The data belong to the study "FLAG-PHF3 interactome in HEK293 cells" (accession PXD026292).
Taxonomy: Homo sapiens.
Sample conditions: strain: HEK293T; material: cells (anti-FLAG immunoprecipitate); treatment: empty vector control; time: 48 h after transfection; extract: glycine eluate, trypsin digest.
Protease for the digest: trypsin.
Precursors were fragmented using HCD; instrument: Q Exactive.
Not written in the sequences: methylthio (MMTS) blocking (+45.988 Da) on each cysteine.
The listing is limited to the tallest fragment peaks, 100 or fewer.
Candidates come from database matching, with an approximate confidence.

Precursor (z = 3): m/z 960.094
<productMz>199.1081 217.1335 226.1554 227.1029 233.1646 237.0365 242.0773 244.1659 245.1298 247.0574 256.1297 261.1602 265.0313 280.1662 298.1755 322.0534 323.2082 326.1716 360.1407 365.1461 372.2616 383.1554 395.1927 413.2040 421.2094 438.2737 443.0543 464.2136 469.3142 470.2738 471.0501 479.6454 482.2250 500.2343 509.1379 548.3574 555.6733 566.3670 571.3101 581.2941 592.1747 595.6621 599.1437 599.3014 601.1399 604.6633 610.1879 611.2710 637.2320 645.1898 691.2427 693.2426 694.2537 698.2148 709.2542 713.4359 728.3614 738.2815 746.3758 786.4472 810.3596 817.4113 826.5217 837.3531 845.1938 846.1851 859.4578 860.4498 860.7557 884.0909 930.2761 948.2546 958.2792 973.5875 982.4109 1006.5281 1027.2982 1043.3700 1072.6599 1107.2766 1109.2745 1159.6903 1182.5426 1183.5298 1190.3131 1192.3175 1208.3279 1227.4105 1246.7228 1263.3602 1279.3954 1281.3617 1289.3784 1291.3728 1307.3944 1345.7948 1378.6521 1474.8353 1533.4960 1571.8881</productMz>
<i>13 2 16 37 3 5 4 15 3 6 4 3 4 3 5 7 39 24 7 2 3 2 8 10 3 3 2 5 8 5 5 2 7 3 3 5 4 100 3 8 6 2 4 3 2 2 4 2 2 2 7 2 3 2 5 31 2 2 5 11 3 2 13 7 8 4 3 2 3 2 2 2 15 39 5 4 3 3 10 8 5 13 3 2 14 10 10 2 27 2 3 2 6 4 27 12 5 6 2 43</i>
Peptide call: DCGCKPCICTVPEVSSVFIFPPKPK (99%)
PTMs: only the fixed ones; Formula: C125H200N28O33S8; Bonds covered: 21 of 24; Precursor neutral mass: 2877.260 Da; Stretches of unproven order: D1-C2, P6-C7, P24-K25
Matched peaks: 199.1081: PE-28 internal | 217.1335: FP-28 internal | 226.1554: y2-18 | 227.1029: PE internal | 233.1646: FI-28 internal | 237.0365: a2 | 244.1659: y2 | 245.1298: FP internal | 247.0574: PC internal | 261.1602: FI internal | 265.0313: b2 | 280.1662: TVP-18 internal | 298.1755: TVP internal | 322.0534: b3 | 323.2082: PPK internal | 326.1716: VPE internal | 360.1407: PCI internal | 372.2616: y3 | 413.2040: PEVS internal | 421.2094: SSVF internal | 443.0543: a4 | 469.3142: y4 | 470.2738: FPPK internal | 471.0501: b4 | 479.6454: b8^2 | 500.2343: PEVSS internal | 509.1379: PCIC internal | 566.3670: y5 | 595.6621: b10-18^2 | 599.1437: b5 | 599.3014: PEVSSV internal | 604.6633: b10^2 | 610.1879: PCICT internal | 645.1898: b11-18^2 | 709.2542: PCICTV internal | 713.4359: y6 | 786.4472: y14^2 | 826.5217: y7 | 845.1938: b7 | 958.2792: b8 | 973.5875: y8 | 1072.6599: y9 | 1107.2766: b9 | 1159.6903: y10 | 1190.3131: b10-18 | 1208.3279: b10 | 1246.7228: y11 | 1279.3954: a11 | 1289.3784: b11-18 | 1307.3944: b11 | 1345.7948: y12 | 1474.8353: y13 | 1533.4960: b13 | 1571.8881: y14